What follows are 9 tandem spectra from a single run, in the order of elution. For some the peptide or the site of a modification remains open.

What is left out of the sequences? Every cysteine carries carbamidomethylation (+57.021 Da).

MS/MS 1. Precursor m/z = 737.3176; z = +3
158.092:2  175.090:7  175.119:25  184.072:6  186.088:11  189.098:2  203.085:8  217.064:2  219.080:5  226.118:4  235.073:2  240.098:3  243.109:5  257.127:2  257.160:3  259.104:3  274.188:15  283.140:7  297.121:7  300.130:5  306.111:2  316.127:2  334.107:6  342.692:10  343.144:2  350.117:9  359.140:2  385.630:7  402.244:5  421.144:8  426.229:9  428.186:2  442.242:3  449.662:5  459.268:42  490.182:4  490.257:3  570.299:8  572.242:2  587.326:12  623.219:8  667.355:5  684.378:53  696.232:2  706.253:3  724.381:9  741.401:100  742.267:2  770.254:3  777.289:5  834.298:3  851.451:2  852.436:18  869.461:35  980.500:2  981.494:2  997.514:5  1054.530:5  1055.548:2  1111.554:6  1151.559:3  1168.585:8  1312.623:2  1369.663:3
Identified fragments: 175.119 [y1], 274.188 [y2], 402.244 [y3], 459.268 [y4], 587.326 [y5], 684.378 [y6], 342.692 [y6^2+], 741.401 [y7], 869.461 [y8], 997.514 [y9], 1054.530 [y10], 1111.554 [y11], 1168.585 [y12], 1312.623 [y14], 1369.663 [y15], 203.085 [b2], 350.117 [b3], 623.219 [b6], 770.254 [b7], 158.092 [y1-17], 257.160 [y2-17], 442.242 [y4-17], 570.299 [y5-17], 667.355 [y6-17], 724.381 [y7-17], 852.436 [y8-17], 980.500 [y9-17], 1151.559 [y12-17], 490.182 [b5-18], 706.253 [b7-64], 777.289 [b8-64], 175.090 [a2], 186.088 [int. GQ], 217.064 [int. M(+15.99)S-18], 219.080 [int. AM(+15.99)], 226.118 [int. PQ], 235.073 [int. M(+15.99)S], 243.109 [int. GGQ], 259.104 [int. GGSG], 283.140 [int. QGP], 300.130 [int. GGGQ], 306.111 [int. AM(+15.99)S], 334.107 [int. ADM(+15.99)]
Possible peptides: {"MAM(+15.99)SADM(+15.99)AGGSGGGQQGPQGQVR": "likely", "M(+15.99)AMSADM(+15.99)AGGSGGGQQGPQGQVR": "unlikely"}
Localization is not certain.

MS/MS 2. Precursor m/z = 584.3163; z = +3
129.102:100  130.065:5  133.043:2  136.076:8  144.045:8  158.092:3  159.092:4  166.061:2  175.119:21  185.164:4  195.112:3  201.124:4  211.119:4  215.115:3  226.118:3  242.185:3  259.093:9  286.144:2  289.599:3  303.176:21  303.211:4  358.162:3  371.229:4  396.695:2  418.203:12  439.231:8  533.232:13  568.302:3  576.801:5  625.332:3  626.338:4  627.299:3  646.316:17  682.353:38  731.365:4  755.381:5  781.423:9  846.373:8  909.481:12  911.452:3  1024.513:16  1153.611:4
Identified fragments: 175.119 [y1], 439.231 [y3], 625.332 [y5], 682.353 [y6], 781.423 [y7], 909.481 [y8], 1024.513 [y9], 576.801 [y10^2+], 626.338 [y11^2+], 755.381 [y13^2+], 242.185 [b2], 371.229 [b3], 158.092 [y1-17], 358.162 [int. EEV], 136.076 [imm Y]
Possible peptides: {"LKEEVKDQVGSVYTR": "confident"}
Mods: none | Molecular formula: C76H127N21O26

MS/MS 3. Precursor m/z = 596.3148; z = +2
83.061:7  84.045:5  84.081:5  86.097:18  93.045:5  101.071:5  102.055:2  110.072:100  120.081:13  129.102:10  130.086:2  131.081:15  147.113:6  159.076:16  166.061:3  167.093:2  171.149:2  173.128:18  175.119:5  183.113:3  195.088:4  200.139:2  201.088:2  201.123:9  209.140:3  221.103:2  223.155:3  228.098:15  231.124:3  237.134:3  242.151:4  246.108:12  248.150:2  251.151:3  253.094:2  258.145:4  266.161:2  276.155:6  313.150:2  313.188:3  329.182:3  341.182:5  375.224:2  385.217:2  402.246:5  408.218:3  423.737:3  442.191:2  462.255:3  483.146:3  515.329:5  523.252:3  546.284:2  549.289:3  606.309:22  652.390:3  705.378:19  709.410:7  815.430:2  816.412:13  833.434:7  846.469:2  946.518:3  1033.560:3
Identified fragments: 147.113 [y1], 276.155 [y2], 375.224 [y3], 462.255 [y4], 549.289 [y5], 606.309 [y6], 705.378 [y7], 833.434 [y8], 946.518 [y9], 1033.560 [y10], 159.076 [b2], 246.108 [b3], 129.102 [y1-18], 130.086 [y1-17], 258.145 [y2-18], 815.430 [y8-18], 816.412 [y8-17], 408.218 [y8-18^2+], 228.098 [b3-18], 341.182 [b4-18], 131.081 [a2], 329.182 [int. SLQ], 84.045 [imm E-18], 84.081 [imm K-17], 86.097 [imm L/I], 101.071 [imm Q], 102.055 [imm E]
Possible peptides: {"SASLQVGSSVEK": "confident"}
Mods: none | Molecular formula: C49H86N14O20

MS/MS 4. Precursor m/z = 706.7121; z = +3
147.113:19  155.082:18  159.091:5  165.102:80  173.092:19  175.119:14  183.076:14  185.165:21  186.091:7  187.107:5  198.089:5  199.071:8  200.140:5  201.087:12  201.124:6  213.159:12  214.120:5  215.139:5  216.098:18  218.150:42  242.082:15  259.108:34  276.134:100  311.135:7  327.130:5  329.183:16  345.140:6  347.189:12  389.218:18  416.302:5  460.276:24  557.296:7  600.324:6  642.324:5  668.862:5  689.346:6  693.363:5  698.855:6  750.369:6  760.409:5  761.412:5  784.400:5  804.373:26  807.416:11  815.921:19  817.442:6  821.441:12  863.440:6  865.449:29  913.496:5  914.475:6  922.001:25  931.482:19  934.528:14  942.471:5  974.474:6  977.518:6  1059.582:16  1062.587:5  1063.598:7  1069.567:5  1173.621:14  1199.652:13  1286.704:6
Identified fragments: 147.113 [y1], 218.150 [y2], 347.189 [y3], 460.276 [y4], 689.346 [y6], 817.442 [y7], 931.482 [y8], 1059.582 [y9], 1173.621 [y10], 1286.704 [y11], 815.921 [y14^2+], 865.449 [y15^2+], 922.001 [y16^2+], 276.134 [b2], 389.218 [b3], 200.140 [y2-18], 201.124 [y2-17], 329.183 [y3-18], 557.296 [y5-18], 807.416 [y14-17^2+], 259.108 [b2-17], 942.471 [b16-17^2+], 173.092 [int. EA-28], 183.076 [int. EA-18], 185.165 [int. LV-28], 198.089 [int. NT-18], 201.087 [int. EA], 213.159 [int. LV], 214.120 [int. VN], 216.098 [int. NT], 327.130 [int. NTE-18], 345.140 [int. NTE]
Possible peptides: {"FQLVNTEINKNKNDIEAK": "confident"}
Mods: none | Molecular formula: C92H152N26O31

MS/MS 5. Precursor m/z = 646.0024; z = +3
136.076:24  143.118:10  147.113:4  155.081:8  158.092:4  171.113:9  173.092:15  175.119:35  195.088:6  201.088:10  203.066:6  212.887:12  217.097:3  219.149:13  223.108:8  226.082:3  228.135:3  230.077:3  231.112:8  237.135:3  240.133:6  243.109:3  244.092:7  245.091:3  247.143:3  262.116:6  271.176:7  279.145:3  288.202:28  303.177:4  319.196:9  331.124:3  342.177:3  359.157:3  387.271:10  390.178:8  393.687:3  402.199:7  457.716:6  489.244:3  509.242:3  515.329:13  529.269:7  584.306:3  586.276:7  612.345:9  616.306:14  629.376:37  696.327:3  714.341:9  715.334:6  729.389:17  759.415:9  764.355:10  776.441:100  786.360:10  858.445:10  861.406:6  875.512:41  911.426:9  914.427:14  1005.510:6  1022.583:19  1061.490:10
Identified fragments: 175.119 [y1], 288.202 [y2], 387.271 [y3], 515.329 [y4], 629.376 [y5], 776.441 [y6], 875.512 [y7], 1022.583 [y8], 201.088 [b2], 584.306 [b6], 786.360 [b8], 393.687 [b8^2+], 914.427 [b9], 457.716 [b9^2+], 1061.490 [b10], 158.092 [y1-17], 271.176 [y2-17], 612.345 [y5-17], 759.415 [y6-17], 173.092 [a2], 155.081 [int. GP], 203.066 [int. SD], 219.149 [int. FV-28], 228.135 [int. QV], 243.109 [int. NQ], 244.092 [int. DQ], 247.143 [int. FV], 331.124 [int. SDQ], 342.177 [int. NQV], 390.178 [int. FNQ], 489.244 [int. VFNQ]
Possible peptides: {"AEKGPTSDQFVFNQVIR": "confident"}
Mods: none | Molecular formula: C86H134N24O27

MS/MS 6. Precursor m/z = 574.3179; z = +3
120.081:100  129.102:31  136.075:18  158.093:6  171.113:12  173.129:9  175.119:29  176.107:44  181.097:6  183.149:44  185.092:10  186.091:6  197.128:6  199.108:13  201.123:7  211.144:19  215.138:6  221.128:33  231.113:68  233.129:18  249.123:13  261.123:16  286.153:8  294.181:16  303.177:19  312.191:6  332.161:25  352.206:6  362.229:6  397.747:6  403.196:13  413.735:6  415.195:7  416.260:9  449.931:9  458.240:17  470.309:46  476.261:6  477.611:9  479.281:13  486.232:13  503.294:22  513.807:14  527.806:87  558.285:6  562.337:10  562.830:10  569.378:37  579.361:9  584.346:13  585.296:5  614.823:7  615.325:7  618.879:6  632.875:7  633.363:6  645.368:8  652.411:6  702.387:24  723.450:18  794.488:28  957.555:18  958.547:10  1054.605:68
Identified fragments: 175.119 [y1], 294.181 [y5^2+], 957.555 [y8], 479.281 [y8^2+], 1054.605 [y9], 527.806 [y9^2+], 584.346 [y10^2+], 158.093 [y1-17], 120.081 [imm F], 136.075 [imm Y]
Possible peptides: {"SFYRLPQEIIEVAR": "probable"}
Mods: none | Molecular formula: C79H125N21O22

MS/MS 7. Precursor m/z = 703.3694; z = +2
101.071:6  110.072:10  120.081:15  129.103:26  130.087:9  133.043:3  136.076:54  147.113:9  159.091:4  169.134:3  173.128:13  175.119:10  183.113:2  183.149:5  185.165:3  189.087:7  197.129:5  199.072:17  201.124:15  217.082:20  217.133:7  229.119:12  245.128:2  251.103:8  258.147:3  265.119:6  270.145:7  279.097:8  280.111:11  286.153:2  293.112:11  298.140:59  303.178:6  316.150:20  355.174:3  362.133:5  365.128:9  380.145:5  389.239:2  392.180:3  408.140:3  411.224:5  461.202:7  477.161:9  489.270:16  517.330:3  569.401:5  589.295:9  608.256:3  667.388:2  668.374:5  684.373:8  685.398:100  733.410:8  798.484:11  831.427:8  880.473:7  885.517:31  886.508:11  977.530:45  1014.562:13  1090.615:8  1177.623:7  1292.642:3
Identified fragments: 175.119 [y1], 303.178 [y3], 685.398 [y7], 798.484 [y8], 885.517 [y9], 1014.562 [y10], 1177.623 [y11], 1292.642 [y12], 229.119 [b2], 392.180 [b3], 608.256 [b5], 286.153 [y3-17], 667.388 [y7-18], 668.374 [y7-17], 201.124 [a2], 258.147 [int. SVA], 362.133 [int. YES-18], 380.145 [int. YES], 408.140 [int. DYE], 136.076 [imm Y]
Possible peptides: {"IDYESLPVSVAGR": "confident"}
Mods: none | Molecular formula: C62H100N16O21

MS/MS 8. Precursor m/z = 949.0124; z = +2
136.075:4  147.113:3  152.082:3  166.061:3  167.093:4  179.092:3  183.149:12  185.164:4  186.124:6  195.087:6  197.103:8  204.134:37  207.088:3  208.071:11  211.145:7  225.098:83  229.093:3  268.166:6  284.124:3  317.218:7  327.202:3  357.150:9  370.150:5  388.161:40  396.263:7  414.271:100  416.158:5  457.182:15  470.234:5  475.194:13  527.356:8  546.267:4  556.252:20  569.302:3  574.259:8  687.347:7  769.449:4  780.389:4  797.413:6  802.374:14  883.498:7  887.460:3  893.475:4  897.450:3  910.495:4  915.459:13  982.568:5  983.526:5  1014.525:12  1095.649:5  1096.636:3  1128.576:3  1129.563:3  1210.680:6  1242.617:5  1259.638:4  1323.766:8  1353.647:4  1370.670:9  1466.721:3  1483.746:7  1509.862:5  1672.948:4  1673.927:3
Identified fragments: 147.113 [y1], 204.134 [y2], 317.218 [y3], 414.271 [y4], 527.356 [y5], 769.449 [y7], 883.498 [y8], 982.568 [y9], 1095.649 [y10], 1210.680 [y11], 1323.766 [y12], 1509.862 [y14], 225.098 [b2], 388.161 [b3], 475.194 [b4], 574.259 [b5], 687.347 [b6], 802.374 [b7], 915.459 [b8], 1014.525 [b9], 1128.576 [b10], 1242.617 [b11], 1370.670 [b12], 1483.746 [b13], 186.124 [y2-18], 396.263 [y4-18], 207.088 [b2-18], 370.150 [b3-18], 457.182 [b4-18], 556.252 [b5-18], 897.450 [b8-18], 1353.647 [b12-17], 1466.721 [b13-17], 197.103 [a2], 546.267 [a5], 887.460 [a8], 183.149 [int. IP-28], 211.145 [int. IP], 229.093 [int. NN], 268.166 [int. PIG], 327.202 [int. LVN], 357.150 [int. NNQ], 470.234 [int. NNQI], 136.075 [imm Y]
Possible peptides: {"SHYSVLDLVNNQIPIGK": "confident"}
Mods: none | Molecular formula: C85H137N23O26

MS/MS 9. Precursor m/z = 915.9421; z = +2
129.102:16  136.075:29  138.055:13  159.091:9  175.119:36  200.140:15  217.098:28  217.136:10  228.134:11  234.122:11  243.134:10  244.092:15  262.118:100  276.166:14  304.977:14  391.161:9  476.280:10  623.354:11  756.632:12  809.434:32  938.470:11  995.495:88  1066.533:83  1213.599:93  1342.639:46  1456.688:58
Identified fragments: 175.119 [y1], 276.166 [y2], 476.280 [y4], 623.354 [y5], 809.434 [y6], 938.470 [y7], 995.495 [y8], 1066.533 [y9], 1213.599 [y10], 1342.639 [y11], 1456.688 [y12], 262.118 [b2], 234.122 [a2], 200.140 [int. NI-28], 228.134 [int. NI], 244.092 [int. NE], 391.161 [int. NEF], 159.091 [imm W]
Possible peptides: {"FNINEFAGEWFTVTR": "confident"}
Mods: none | Molecular formula: C86H119N21O24

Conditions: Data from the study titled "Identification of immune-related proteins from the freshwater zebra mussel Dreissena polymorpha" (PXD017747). In terms of species, the sample is from Dreissena polymorpha. The digesting enzyme was trypsin. Measured on Q Exactive HF.